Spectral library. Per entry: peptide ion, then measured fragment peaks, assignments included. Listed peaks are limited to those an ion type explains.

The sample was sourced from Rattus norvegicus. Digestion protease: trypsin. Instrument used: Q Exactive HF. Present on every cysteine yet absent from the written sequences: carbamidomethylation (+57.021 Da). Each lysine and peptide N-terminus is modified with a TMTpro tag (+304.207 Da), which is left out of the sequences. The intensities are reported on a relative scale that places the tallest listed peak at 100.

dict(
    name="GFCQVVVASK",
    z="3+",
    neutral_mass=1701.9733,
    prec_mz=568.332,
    ions=[
    (120.081,17,"immonium F"),
    (289.097,5,"int. CQ"),
    (305.214,7,"cleaved tag"),
    (362.236,13,"b1"),
    (451.320,24,"y1"),
    (509.304,42,"b2"),
    (538.352,45,"y2"),
    (609.389,45,"y3"),
    (641.340,6,"a3"),
    (669.335,53,"b3"),
    (708.458,32,"y4"),
    (769.398,10,"a4"),
    (797.393,100,"b4"),
    (807.526,12,"y5"),
    (868.467,11,"a5"),
    (896.461,46,"b5"),
    (995.530,11,"b6")
]
)
Posterior probability: 0.99

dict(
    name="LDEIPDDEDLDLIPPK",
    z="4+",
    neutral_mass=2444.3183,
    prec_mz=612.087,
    ions=[
    (213.087,3,"int. PD"),
    (305.215,4,"cleaved tag"),
    (328.114,9,"int. PDD"),
    (451.320,26,"y1"),
    (457.157,9,"int. PDDE"),
    (533.326,37,"b2"),
    (548.373,71,"y2"),
    (572.184,26,"int. PDDED"),
    (634.374,8,"a3"),
    (645.426,100,"y3"),
    (662.369,70,"b3"),
    (685.269,7,"int. PDDEDL"),
    (747.458,11,"a4"),
    (775.453,67,"b4"),
    (1102.561,3,"b7"),
    (1346.630,5,"b9"),
    (1574.739,3,"b11")
]
)
Posterior probability: 0.99

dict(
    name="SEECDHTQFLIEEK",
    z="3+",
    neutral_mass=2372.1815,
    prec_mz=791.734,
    ions=[
    (110.071,54,"immonium H"),
    (451.320,41,"y1"),
    (580.363,36,"y2"),
    (650.332,16,"b3"),
    (691.395,13,"y3-H2O"),
    (709.405,77,"y3"),
    (810.361,10,"b4"),
    (822.489,71,"y4"),
    (925.389,87,"b5"),
    (935.573,41,"y5"),
    (1034.453,57,"a6"),
    (1062.448,66,"b6"),
    (1082.643,30,"y6"),
    (1135.499,26,"a7"),
    (1145.485,51,"b7-H2O"),
    (1163.496,66,"b7"),
    (1210.700,11,"y7"),
    (1263.560,22,"a8"),
    (1273.544,66,"b8-H2O"),
    (1291.555,99,"b8"),
    (1410.629,50,"a9"),
    (1420.609,24,"b9-H2O"),
    (1438.623,100,"b9"),
    (1523.712,13,"a10"),
    (1533.693,14,"b10-H2O"),
    (1551.707,43,"b10"),
    (2373.189,13,"precursor")
]
)
Posterior probability: 0.99

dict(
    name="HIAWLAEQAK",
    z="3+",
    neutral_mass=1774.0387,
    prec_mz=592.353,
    ions=[
    (110.071,8,"immonium H"),
    (159.092,49,"immonium W"),
    (305.215,9,"cleaved tag"),
    (442.273,41,"b1"),
    (451.320,36,"y1"),
    (463.283,50,"b5++"),
    (522.357,35,"y2"),
    (555.358,35,"b2"),
    (626.395,100,"b3"),
    (633.389,12,"y3-NH3"),
    (650.416,15,"y3"),
    (779.459,14,"y4"),
    (784.480,27,"a4"),
    (812.474,53,"b4"),
    (850.495,18,"y5"),
    (996.596,14,"b6")
]
)
Posterior probability: 0.99